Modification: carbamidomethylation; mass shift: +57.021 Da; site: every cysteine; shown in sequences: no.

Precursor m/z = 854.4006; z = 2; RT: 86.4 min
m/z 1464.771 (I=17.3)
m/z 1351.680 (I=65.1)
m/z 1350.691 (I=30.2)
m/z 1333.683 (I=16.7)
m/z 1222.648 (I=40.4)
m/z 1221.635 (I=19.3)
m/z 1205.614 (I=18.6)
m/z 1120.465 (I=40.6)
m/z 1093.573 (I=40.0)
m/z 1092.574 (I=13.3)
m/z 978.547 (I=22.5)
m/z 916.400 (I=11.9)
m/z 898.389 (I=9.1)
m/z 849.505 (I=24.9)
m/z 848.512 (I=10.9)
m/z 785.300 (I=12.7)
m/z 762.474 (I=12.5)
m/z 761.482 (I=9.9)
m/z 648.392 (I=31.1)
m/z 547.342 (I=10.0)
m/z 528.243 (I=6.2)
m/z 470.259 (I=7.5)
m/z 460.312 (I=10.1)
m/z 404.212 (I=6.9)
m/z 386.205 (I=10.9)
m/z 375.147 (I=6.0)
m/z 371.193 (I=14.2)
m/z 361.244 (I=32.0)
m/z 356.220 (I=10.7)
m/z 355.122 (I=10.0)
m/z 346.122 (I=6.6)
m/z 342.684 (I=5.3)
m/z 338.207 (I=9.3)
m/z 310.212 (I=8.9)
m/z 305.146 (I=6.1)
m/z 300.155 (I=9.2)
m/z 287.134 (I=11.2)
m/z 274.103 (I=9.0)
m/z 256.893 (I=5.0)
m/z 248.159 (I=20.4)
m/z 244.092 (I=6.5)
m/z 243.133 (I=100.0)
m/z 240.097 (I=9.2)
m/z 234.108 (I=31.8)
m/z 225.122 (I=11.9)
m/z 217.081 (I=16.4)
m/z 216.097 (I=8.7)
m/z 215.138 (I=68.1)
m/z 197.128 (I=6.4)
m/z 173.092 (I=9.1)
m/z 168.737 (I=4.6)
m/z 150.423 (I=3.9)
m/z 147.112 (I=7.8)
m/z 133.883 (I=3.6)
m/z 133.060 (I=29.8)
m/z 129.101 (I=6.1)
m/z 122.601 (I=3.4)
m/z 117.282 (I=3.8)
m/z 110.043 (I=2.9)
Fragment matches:
133.060  y1 +N
234.108  y2 +T
305.146  y3 +A
404.212  y4 +V
274.103  b3 +SGE
375.147  b4 +T
1120.465  b11
216.097  y2-18
217.081  y2-17
287.134  y3-18
386.205  y4-18
916.400  b9-18
Interpretation: SGETEDTTIADIAVATN (90%)
Mods: none
Intensity explained: 19%
Bond coverage: 7 of 16
Taxon: Staphylococcus aureus
Termini: one end was not made by the enzyme

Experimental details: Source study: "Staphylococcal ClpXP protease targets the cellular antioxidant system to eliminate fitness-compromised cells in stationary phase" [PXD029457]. Sample organism: Staphylococcus aureus. The study asks how Staphylococcus aureus maintains population fitness in stationary phase after growth with excess glucose, proposing that acetate-induced protein damage triggers ClpXP-dependent cell death by degrading antioxidant capacity. Proteomes of a clpP mutant and wild type were compared in stationary phase, with three biological replicates per group. Proteolysis was carried out with trypsin. MS used: Orbitrap Fusion Lumos.